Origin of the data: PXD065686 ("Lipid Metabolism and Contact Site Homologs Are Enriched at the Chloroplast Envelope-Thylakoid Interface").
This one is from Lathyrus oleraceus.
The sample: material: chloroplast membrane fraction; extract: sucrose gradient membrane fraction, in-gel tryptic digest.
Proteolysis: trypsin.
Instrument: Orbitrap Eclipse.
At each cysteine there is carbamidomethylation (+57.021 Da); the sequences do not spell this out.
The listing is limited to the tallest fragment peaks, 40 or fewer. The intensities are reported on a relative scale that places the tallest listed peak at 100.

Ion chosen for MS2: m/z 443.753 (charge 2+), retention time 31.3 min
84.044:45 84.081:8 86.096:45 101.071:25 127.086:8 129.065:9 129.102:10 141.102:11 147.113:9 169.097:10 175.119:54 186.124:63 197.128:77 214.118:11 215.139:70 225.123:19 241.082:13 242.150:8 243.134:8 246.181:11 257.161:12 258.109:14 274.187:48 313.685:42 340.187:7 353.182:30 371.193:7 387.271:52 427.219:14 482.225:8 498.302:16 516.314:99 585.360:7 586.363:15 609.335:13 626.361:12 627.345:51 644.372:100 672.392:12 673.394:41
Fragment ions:
175.119,y(1)+ +R
274.187,y(2)+ +V
387.271,y(3)+ +I
516.314,y(4)+ +E
644.372,y(5)+ +Q
243.134,b(2)+ +EL
371.193,b(3)+ +Q
257.161,y(2)-NH3+
498.302,y(4)-H2O+
626.361,y(5)-H2O+
627.345,y(5)-NH3+
313.685,y(5)-H2O++
225.123,b(2)-H2O+
353.182,b(3)-H2O+
482.225,b(4)-H2O+
215.139,a(2)+
242.150,int(LQ)
258.109,int(QE)
84.044,imm. E-H2O
86.096,imm. L/I
101.071,imm. Q
Sequences that fit:
1) ELQEIVR [about even]
2) ELQELVR [about even]
Leucine and isoleucine cannot be told apart here.